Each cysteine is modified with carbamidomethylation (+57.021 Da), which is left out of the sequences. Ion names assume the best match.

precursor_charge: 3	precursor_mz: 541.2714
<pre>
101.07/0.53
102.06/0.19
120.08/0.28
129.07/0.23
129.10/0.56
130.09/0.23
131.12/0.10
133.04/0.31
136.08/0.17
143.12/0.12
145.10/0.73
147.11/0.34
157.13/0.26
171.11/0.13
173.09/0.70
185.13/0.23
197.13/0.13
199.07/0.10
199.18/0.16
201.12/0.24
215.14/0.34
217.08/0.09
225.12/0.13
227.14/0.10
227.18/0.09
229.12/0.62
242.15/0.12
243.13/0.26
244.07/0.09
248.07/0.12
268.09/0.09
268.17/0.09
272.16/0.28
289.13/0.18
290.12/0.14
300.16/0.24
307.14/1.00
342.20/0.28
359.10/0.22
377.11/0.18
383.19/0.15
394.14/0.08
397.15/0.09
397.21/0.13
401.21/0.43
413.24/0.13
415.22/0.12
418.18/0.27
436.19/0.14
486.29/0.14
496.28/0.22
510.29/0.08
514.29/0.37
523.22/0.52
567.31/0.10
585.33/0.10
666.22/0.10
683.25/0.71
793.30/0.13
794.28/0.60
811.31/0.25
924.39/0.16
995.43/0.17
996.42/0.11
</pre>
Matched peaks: 147.11 = y1; 307.14 = y2; 436.19 = y3; 523.22 = y4; 683.25 = y5; 811.31 = y6; 924.39 = y7; 995.43 = y8; 173.09 = b2; 272.16 = b3; 401.21 = b4; 514.29 = b5; 129.10 = y1-H2O; 130.09 = y1-NH3; 289.13 = y2-H2O; 290.12 = y2-NH3; 418.18 = y3-H2O; 666.22 = y5-NH3; 793.30 = y6-H2O; 794.28 = y6-NH3; 397.15 = y6-H2O 2+; 383.19 = b4-H2O; 496.28 = b5-H2O; 145.10 = a2; 486.29 = a5; 143.12 = internal-AV-CO; 157.13 = internal-IA-CO; 171.11 = internal-AV; 185.13 = internal-IA; 199.07 = internal-SE-H2O; 199.18 = internal-LI-CO; 201.12 = internal-VE-CO; 215.14 = internal-EL-CO; 217.08 = internal-SE; 225.12 = internal-EL-H2O; 227.18 = internal-LI; 229.12 = internal-VE; 242.15 = internal-LQ; 243.13 = internal-EL; 248.07 = internal-CS; 300.16 = internal-AVE; 342.20 = internal-VEL; 359.10 = internal-CSE-H2O; 377.11 = internal-CSE; 413.24 = internal-AVEL; 101.07 = Imm-Q; 102.06 = Imm-E; 133.04 = Imm-C(cam)
Matches:
1. TAVELIALQCSECK [confident, 99%]
Elemental formula: C67H116N18O24S2
Mass error: +4.5 ppm
Protein match: Large ribosomal subunit protein bL33 (rpmG, A0A0B7GYU0)
Location: 5-18

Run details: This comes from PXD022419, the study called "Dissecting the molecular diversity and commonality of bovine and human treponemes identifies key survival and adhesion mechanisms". The sample: material: cell pellet. The protease here was trypsin. Which instrument? Q Exactive.